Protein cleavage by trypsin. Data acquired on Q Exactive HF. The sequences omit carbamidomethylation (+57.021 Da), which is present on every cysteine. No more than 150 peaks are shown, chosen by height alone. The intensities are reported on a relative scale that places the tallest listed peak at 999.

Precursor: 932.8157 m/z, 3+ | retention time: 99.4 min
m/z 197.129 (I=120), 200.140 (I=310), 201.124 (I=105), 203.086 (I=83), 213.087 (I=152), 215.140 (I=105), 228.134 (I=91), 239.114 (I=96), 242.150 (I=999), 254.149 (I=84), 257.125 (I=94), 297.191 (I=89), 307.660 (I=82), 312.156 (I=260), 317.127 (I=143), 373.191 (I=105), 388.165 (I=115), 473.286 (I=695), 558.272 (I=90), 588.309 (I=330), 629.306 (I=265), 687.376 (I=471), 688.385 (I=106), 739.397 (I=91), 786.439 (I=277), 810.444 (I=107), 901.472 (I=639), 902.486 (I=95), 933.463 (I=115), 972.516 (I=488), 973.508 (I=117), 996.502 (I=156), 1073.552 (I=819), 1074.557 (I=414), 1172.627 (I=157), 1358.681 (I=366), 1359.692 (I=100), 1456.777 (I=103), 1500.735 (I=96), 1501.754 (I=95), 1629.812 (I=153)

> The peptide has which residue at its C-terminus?
R (arginine).

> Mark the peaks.
mz,ion
473.286,y5
588.309,y6
687.376,y7
786.439,y8
901.472,y9
972.516,y10
1073.552,y11
1172.627,y12
1358.681,y14
1629.812,y17
242.150,b3
373.191,b4
558.272,b6
629.306,b7
201.124,int(VT)
203.086,int(AM)
213.087,int(PD)
228.134,int(GGL)
257.125,int(GQA)
312.156,int(PDV)
317.127,int(MGQ)
388.165,int(AMGQ)
688.385,y7 iso1
1074.557,y11 iso1
1359.692,y14 iso1

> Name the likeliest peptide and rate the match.
AVAMGQAPDVVKEAAGEVTADVVDGGLAR
ID confidence: 99%
Lower-ranked matches: none

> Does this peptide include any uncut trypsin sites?
After K12; 1 in total.

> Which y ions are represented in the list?
y5, y6, y7, y8, y9, y10, y11, y12, y14 and y17.